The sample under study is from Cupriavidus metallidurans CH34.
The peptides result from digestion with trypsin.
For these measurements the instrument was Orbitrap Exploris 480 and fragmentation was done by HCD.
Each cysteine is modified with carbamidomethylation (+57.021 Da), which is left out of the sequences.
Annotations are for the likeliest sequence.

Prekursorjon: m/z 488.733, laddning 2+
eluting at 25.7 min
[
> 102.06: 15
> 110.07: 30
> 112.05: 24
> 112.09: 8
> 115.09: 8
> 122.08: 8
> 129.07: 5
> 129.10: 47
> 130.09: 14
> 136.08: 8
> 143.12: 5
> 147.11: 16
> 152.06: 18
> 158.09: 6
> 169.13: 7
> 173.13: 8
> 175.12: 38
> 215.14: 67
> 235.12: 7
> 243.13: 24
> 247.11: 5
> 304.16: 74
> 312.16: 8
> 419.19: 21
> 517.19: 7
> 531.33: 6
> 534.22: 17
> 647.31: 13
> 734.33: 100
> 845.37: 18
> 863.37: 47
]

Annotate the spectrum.
175.12 y1, 304.16 y2, 419.19 y3, 534.22 y4, 734.33 y6, 863.37 y7, 243.13 b2, 158.09 y1-17, 517.19 y4-17, 845.37 y7-18, 312.16 b3-18, 215.14 a2, 102.06 immonium E, 112.09 immonium R-17

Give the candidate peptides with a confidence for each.
IESIDDER - very strong

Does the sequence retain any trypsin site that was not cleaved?
No site was missed.

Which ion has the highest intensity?
m/z 734.33: y6, the last 6 residues (SIDDER), charge 1+.

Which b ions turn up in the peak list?
b2.